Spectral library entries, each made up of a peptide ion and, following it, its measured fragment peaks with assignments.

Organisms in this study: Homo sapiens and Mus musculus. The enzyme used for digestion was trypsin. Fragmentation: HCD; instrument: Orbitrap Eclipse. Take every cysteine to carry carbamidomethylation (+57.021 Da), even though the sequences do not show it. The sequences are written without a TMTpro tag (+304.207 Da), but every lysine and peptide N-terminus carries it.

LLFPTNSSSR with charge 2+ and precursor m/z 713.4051
120.081[11](imm(F))  158.092[18](y1-17)  175.119[48](y1)  181.478[42]  230.170[15]  233.180[14]  245.125[12](y2-17)  295.140[10](int PTN-18)
305.215[39](cleaved tag)  313.151[13](int PTN)  319.173[94]  390.304[41](a1)  400.183[12](int PTNS)  418.299[84](b1)  434.200[38]  436.216[10](y4)
451.320[11]  489.336[18]  531.383[49](b2)  533.231[13](y5-17)  636.405[12]  650.457[10](a3)  678.451[55](b3)  688.326[11]
731.332[38](y7-17)  748.358[56](y7)  878.400[13](y8-17)  895.426[33](y8)  1008.509[38](y9)  1121.595[14]  1196.635[13]  1247.636[24]
1250.652[11]  1251.654[15]  1252.662[15]  1253.660[21]  1264.659[92]  1265.659[94]  1268.673[60]  1270.682[100]
Match probability: 0.99

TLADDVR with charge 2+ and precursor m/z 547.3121
142.097[4]  158.092[5](y1-17)  175.119[25](y1)  181.476[12]  230.170[4]  233.180[3]  239.150[2]  257.161[8](y2-17)
272.172[2]  274.187[100](y2)  302.098[2](int ADD)  305.214[6](cleaved tag)  344.683[1](y6^2)  362.236[2]  372.188[1](y3-17)  378.714[3]
388.288[2]  389.214[12](y3)  406.262[8](b1)  415.182[2](int LADD)  419.257[6]  434.257[7]  451.320[6]  491.278[5]
519.346[7](b2)  575.279[1](y5)  590.383[3](b3)  605.394[2]  638.314[4]  688.359[4](y6)  705.410[8](b4)  752.356[5]
820.436[23](b5)  915.455[4]  920.475[2]  921.475[3]  932.480[12]  936.492[7]  937.494[10]  938.498[12]
Match probability: 0.99